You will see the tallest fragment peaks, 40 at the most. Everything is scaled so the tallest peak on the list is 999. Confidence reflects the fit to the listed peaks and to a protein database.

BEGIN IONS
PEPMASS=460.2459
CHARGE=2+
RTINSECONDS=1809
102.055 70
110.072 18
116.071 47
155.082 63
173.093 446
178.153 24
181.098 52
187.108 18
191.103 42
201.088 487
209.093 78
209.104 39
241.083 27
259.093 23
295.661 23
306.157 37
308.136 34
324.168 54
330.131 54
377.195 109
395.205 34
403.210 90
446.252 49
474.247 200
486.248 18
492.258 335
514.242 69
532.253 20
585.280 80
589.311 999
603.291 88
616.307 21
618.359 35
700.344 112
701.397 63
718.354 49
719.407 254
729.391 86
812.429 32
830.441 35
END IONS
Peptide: AETSRALTA
P(correct): 99%
Alternative assignments: n/a
Error: +0.2 ppm
Bond coverage: 5 of 8
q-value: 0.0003
Protein match: E3 ubiquitin-protein ligase DZIP3 (DZIP3, Q86Y13)
Organism: Homo sapiens
Neutral mass: 918.477 Da
Order not shown by the fragments: A1-E2, S4-A6
Peak assignments: 102.06 = immonium E, 173.09 = a2, 191.10 = y2, 201.09 = b2, 616.31 = b6, 618.36 = y6, 701.40 = y7-H2O, 719.41 = y7, 729.39 = b7, 812.43 = b8-H2O, 830.44 = b8
Likely co-fragmented peptide: AEEPPAHAP (2+, m/z 459.72): 116.07 = y1, 187.11 = y2, 324.17 = y3, 330.13 = b3, 395.21 = y4, 492.26 = y5, 589.31 = y6, 718.35 = y7

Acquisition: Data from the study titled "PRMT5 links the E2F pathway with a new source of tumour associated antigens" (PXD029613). The sample comes from Homo sapiens. The sample: strain: HCT116; material: colon cancer cells. The samples were not digested with a protease. Run on Orbitrap Fusion Lumos.